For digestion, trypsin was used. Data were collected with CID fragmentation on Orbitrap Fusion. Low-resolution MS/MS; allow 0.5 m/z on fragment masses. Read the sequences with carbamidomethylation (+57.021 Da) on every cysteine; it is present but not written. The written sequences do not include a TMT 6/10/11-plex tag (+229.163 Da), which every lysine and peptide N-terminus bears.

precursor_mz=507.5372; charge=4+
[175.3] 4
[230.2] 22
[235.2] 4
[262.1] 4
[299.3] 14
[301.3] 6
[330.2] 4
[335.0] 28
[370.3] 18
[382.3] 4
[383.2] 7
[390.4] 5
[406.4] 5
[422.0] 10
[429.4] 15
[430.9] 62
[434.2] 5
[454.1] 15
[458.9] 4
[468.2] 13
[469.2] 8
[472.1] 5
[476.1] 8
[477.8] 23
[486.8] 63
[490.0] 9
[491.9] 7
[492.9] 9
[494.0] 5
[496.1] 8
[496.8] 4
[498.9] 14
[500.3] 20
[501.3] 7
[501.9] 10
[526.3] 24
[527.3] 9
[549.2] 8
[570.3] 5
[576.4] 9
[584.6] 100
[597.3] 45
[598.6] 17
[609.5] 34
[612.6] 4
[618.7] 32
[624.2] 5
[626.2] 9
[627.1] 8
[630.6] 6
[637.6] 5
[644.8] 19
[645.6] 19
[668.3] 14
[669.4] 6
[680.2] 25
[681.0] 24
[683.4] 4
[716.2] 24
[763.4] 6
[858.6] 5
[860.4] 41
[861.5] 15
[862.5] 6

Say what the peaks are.
175.3,y1
383.2,y3
626.2,y5
763.4,y6
382.3,y6++
860.4,y7
430.9,y7++
609.5,y8++
644.8,y9++
680.2,y10++
454.1,y10+++
716.2,y11++
477.8,y11+++
301.3,b1
526.3,b4
597.3,b5
668.3,b6
584.6,b9++
468.2,b11+++
858.6,b14++
618.7,b15+++
370.3,a2 or b7++
527.3,b4 isotope
669.4,b6 isotope
861.5,y7 isotope

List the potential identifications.
APAGAAAAKPHNEAHR
Conf.: 99%